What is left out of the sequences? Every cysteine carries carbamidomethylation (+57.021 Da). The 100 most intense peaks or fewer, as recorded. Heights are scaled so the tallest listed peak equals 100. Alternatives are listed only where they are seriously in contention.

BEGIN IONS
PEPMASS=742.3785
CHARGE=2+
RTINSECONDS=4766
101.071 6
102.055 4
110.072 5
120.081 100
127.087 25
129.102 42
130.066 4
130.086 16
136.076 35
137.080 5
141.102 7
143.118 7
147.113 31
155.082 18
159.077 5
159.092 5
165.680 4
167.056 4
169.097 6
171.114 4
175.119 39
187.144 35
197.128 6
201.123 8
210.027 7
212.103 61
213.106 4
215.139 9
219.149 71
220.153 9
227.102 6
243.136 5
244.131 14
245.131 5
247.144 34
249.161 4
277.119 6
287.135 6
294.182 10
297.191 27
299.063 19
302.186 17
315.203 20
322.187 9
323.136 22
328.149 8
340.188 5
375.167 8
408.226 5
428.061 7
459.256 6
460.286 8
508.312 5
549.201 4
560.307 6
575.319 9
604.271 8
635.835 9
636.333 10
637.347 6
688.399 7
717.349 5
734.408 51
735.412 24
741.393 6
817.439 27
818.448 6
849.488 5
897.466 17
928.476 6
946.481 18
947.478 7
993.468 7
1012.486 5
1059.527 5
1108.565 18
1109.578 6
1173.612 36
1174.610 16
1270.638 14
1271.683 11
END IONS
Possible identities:
1. VFEPNYPETLFK (99%)
PTMs: none; Calculated monoisotopic mass: 1482.7395 Da; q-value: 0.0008; Organism: Phaeodactylum tricornutum; Measured neutral mass: 1482.742 Da
Labelled peaks: imm E = 102.055 | imm F = 120.081 | y1-H2O = 129.102 | y1-NH3 = 130.086 | imm Y = 136.076 | imm Y 13C = 137.080 | y1 = 147.113 | a2 = 219.149 | a2 13C = 220.153 | b2 = 247.144 | y2 = 294.182 | internal PET = 328.149 | internal PNY = 375.167 | y4 = 508.312 | y5 = 637.347 | y6 = 734.408 | y6 13C = 735.412 | y7 = 897.466 | y9 = 1108.565 | y9 13C = 1109.578

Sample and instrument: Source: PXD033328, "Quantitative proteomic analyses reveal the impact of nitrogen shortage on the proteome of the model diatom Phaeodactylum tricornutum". Organism of origin: Phaeodactylum tricornutum. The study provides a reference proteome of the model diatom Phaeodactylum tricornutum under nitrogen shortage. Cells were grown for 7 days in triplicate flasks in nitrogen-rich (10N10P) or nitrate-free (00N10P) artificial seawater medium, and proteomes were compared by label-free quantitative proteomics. Conditions of this sample: strain: Pt1 CCMP2561; material: cells; time: 7 days. Digestion: trypsin. Instrument: Q Exactive HF; fragmentation: HCD.